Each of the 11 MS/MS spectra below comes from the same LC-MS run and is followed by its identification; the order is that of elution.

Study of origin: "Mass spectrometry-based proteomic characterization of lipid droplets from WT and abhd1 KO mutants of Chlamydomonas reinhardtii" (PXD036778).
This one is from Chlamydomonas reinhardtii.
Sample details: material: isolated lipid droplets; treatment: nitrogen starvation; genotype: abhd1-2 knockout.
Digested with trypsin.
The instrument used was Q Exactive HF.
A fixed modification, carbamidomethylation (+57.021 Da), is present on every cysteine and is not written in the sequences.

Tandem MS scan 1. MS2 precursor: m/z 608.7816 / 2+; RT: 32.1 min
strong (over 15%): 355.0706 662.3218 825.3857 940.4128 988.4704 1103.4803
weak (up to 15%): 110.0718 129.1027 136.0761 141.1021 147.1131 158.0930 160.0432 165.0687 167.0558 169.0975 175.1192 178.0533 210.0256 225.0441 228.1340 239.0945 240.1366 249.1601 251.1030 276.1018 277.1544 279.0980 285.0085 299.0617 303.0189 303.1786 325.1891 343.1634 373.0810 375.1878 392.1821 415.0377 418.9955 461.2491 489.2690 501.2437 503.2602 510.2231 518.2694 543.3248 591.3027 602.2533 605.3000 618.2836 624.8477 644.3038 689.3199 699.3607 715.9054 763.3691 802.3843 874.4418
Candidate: LYDYGSGTANR
Match probability: 99%
Matched intensity: 65%; Source protein: Partial AB-hydrolase lipase domain-containing protein (CHLRE_12g541352v5, A0A2K3D712); Observed mass: 1215.549 Da
Fragment annotation: 136.0761 immonium Y, 158.0930 y1-NH3, 175.1192 y1, 249.1601 a2, 251.1030 int. YD-CO, 277.1544 b2, 279.0980 int. YD, 392.1821 b3, 461.2491 y4, 501.2437 y5-NH3, 518.2694 y5, 605.3000 y6, 662.3218 y7, 825.3857 y8, 940.4128 y9, 1103.4803 y10

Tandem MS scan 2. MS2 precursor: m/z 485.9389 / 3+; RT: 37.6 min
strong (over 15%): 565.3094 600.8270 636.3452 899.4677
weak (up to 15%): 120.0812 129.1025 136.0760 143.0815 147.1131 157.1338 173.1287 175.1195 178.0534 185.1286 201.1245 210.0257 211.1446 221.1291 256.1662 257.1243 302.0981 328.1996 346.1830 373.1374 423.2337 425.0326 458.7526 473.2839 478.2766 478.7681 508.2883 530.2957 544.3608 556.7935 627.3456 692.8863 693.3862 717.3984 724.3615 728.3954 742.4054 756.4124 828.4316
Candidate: ALAANVASREQGLR
Match probability: 99%
Matched intensity: 76%; Source protein: Glycosyltransferase subfamily 4-like N-terminal domain-containing protein (CHLRE_12g516550v5, A0A2K3D3T2); Observed mass: 1454.795 Da
Fragment annotation: 143.0815 int. AA, 157.1338 a2, 175.1195 y1, 185.1286 b2, 256.1662 b3, 257.1243 int. AAN, 328.1996 y3-NH3, 423.2337 y7 2+, 458.7526 y8 2+, 473.2839 y4, 508.2883 y9 2+, 556.7935 y10-NH3 2+, 565.3094 y10 2+, 600.8270 y11 2+, 627.3456 y12-H2O 2+, 636.3452 y12 2+, 692.8863 y13 2+, 693.3862 y13 2+ 13C, 828.4316 y7-NH3, 899.4677 y8-NH3

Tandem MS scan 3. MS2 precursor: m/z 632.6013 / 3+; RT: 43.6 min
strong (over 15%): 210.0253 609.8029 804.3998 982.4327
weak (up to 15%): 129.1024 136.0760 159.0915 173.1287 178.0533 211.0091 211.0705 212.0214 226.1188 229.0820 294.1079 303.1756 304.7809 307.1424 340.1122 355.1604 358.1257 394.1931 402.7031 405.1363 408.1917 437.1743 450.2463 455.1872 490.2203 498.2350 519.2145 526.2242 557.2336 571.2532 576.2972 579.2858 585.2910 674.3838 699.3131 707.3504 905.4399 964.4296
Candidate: DSWSETHAPGEAGYTCK
Match probability: 90%
Matched intensity: 27%; Source protein: Endonuclease/exonuclease/phosphatase domain-containing protein (CHLRE_09g401145v5, A0A2K3DEZ7); Observed mass: 1894.782 Da
Fragment annotation: 129.1024 y1-H2O, 136.0760 immonium Y, 159.0915 immonium W, 226.1188 int. APG, 307.1424 y2, 355.1604 int. APGE, 408.1917 y3, 455.1872 int. SETH, 571.2532 y4, 699.3131 y6, 964.4296 y9-H2O, 982.4327 y9

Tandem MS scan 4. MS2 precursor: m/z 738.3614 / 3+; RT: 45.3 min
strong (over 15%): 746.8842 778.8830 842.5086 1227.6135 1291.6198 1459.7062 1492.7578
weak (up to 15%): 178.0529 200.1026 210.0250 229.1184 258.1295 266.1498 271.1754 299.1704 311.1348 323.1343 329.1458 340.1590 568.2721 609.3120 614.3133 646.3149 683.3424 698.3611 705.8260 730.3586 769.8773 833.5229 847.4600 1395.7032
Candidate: GAAVEASAPPAPAEM(ox)LSGGKEEK
Match probability: 90%
Matched intensity: 82%; Source protein: BAP29/BAP31 transmembrane domain-containing protein (CHLRE_01g018600v5, A0A2K3E5Z9); Observed mass: 2212.062 Da
Fragment annotation: 200.1026 b3, 229.1184 int. VE, 266.1498 int. APP, 271.1754 a4, 299.1704 b4, 568.2721 b7-H2O, 614.3133 y12-CH4SO 2+, 646.3149 y12 2+, 698.3611 y14-CH4SO 2+, 730.3586 y14 2+, 746.8842 y15-CH4SO 2+, 769.8773 y15-H2O 2+, 778.8830 y15 2+, 1227.6135 y12-CH4SO, 1291.6198 y12, 1395.7032 y14-CH4SO, 1459.7062 y14, 1492.7578 y15-CH4SO

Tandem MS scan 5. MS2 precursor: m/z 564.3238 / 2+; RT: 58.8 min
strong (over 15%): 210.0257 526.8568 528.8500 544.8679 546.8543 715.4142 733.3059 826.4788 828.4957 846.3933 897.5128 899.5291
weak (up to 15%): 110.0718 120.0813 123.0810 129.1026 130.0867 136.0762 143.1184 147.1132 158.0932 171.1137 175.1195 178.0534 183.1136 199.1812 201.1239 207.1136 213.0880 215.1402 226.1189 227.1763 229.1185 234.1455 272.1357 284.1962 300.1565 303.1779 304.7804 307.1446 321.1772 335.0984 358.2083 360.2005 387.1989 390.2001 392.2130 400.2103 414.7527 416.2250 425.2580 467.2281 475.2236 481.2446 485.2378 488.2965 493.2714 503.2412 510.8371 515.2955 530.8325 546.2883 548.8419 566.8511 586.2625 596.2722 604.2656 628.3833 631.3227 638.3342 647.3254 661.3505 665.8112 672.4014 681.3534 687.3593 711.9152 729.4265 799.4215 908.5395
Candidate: DIALSLKPDR
Match probability: 99%
Matched intensity: 19%; Source protein: Fibronectin type-III domain-containing protein (CHLRE_13g590400v5, A8IW64); Observed mass: 1126.633 Da
Fragment annotation: 158.0932 y1-NH3, 175.1195 y1, 201.1239 a2, 229.1185 b2, 272.1357 y2-H2O, 300.1565 b3, 358.2083 y6 2+, 387.1989 y3, 414.7527 y7 2+, 515.2955 y4, 628.3833 y5, 715.4142 y6, 828.4957 y7, 899.5291 y8

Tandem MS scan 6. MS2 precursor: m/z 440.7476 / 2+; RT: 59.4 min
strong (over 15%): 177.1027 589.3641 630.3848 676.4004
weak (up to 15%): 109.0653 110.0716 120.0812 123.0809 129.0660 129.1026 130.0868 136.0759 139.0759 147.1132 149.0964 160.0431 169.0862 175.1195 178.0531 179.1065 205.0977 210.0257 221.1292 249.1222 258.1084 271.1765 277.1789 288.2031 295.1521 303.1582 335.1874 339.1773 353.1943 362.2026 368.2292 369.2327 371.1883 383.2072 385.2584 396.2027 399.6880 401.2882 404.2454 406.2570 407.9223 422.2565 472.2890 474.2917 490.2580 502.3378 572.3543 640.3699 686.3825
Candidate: GFSSTILR
Match probability: 99%
Matched intensity: 50%; Source protein: Envelope protein (LIP-36G2, O24451); Observed mass: 879.481 Da
Fragment annotation: 120.0812 immonium F, 175.1195 y1, 177.1027 a2, 205.0977 b2, 271.1765 y2-NH3, 288.2031 y2, 401.2882 y3, 502.3378 y4, 589.3641 y5, 676.4004 y6

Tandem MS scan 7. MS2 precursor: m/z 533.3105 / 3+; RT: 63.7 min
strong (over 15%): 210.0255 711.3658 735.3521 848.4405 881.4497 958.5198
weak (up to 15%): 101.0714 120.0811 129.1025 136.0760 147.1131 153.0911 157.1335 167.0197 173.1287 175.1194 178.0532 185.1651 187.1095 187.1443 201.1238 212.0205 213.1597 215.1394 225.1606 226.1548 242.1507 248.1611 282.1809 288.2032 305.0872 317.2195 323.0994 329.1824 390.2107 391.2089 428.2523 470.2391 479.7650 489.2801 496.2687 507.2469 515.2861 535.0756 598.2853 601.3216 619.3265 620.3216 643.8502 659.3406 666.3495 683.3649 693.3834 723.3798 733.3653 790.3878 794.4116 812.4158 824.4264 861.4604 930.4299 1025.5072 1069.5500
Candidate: LVVSLQPKDQELTK
Match probability: 99%
Matched intensity: 43%; Source protein: Peroxisomal biogenesis factor 11 (CHLRE_12g540500v5, A0A2K3D6X8); Observed mass: 1596.910 Da
Fragment annotation: 101.0714 immonium Q, 129.1025 y1-H2O, 147.1131 y1, 185.1651 a2, 213.1597 b2, 248.1611 y2, 329.1824 int. SLQ, 428.2523 int. VSLQ, 479.7650 y8 2+, 598.2853 int. PKDQE, 601.3216 y5-NH3, 643.8502 y11 2+, 693.3834 y12 2+, 711.3658 int. PKDQEL, 733.3653 y6, 861.4604 y7, 958.5198 y8, 1069.5500 y9-NH3

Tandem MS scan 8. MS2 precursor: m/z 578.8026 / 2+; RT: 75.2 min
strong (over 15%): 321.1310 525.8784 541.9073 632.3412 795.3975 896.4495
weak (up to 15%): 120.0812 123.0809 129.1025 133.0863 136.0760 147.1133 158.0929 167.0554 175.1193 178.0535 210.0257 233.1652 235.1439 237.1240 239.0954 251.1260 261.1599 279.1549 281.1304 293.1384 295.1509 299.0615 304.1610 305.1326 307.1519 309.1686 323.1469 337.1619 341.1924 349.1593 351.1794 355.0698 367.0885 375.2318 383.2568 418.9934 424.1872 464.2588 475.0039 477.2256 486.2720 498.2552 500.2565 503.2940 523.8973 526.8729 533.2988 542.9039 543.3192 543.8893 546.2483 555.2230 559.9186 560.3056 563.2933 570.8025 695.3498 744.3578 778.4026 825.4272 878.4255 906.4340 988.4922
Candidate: FLTYEQLSR
Match probability: 99%
Matched intensity: 42%; Source protein: Mitochondrial carrier protein (CHLRE_03g202400v5, A0A2K3DZB9); Observed mass: 1155.591 Da
Fragment annotation: 120.0812 immonium F, 136.0760 immonium Y, 158.0929 y1-NH3, 175.1193 y1, 233.1652 a2, 261.1599 b2, 375.2318 y3, 486.2720 y4-NH3, 503.2940 y4, 632.3412 y5, 795.3975 y6, 878.4255 b7-NH3, 896.4495 y7

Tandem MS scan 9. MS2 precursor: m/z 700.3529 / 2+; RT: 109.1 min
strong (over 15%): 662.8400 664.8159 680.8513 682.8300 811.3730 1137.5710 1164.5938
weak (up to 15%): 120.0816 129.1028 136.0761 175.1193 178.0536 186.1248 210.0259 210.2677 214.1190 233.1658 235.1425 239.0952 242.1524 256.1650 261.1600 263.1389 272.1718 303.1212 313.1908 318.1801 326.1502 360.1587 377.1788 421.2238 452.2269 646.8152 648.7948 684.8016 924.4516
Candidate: YVNVLPFDYNR
Match probability: 99%
Matched intensity: 35%; Source protein: Protein tyrosine phosphatase (CHLRE_12g524450v5, A0A2K3D4B0); Observed mass: 1398.691 Da
Fragment annotation: 120.0816 immonium F, 136.0761 immonium Y, 175.1193 y1, 235.1425 a2, 263.1389 b2, 360.1587 b3-NH3, 377.1788 b3, 452.2269 y3, 811.3730 y6, 924.4516 y7, 1137.5710 y9

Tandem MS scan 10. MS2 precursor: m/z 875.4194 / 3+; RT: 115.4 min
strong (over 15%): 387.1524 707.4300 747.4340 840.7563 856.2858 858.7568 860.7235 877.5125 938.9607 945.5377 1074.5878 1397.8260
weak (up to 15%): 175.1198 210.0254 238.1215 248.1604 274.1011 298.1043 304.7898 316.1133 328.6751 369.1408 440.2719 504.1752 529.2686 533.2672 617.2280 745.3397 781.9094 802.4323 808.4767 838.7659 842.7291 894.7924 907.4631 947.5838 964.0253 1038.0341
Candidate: (ac)-ASDAM(ox)TINEALM(ox)EVEHTPAVHKR
Match probability: 90%
Matched intensity: 28%; Source protein: Envelope protein (LIP-36G2, O24451); Observed mass: 2623.236 Da
Fragment annotation: 175.1198 y1, 274.1011 int. SDA, 298.1043 b3-H2O, 316.1133 b3, 369.1408 b4-H2O, 387.1524 b4, 440.2719 y3, 617.2280 b6-H2O, 707.4300 y6, 781.9094 y13 2+, 808.4767 y7, 938.9607 y16 2+, 945.5377 y8, 1074.5878 y9

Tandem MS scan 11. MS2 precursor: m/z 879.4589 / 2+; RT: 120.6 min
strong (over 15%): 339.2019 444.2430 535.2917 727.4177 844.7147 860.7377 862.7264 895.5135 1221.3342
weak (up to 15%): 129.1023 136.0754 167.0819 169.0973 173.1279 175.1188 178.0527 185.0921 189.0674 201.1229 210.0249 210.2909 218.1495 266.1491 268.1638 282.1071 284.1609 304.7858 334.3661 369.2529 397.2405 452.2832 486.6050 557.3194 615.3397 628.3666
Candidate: GMDPSVLYPAVAIPEAK
Match probability: 90%
Matched intensity: 61%; Source protein: Alpha-1,3/1,6-mannosyltransferase ALG2 (CHLRE_02g095147v5, A0A2K3E1V4); Observed mass: 1756.903 Da
Fragment annotation: 129.1023 y1-H2O, 136.0754 immonium Y, 167.0819 int. PS-H2O, 169.0973 int. PA, 185.0921 int. PS, 189.0674 b2, 201.1229 y2-NH3, 218.1495 y2, 266.1491 int. PSV-H2O, 268.1638 int. PAV, 284.1609 int. PSV, 339.2019 int. PAVA, 397.2405 int. PSVL, 444.2430 y4, 452.2832 int. PAVAI, 557.3194 y5, 628.3666 y6, 727.4177 y7, 895.5135 y9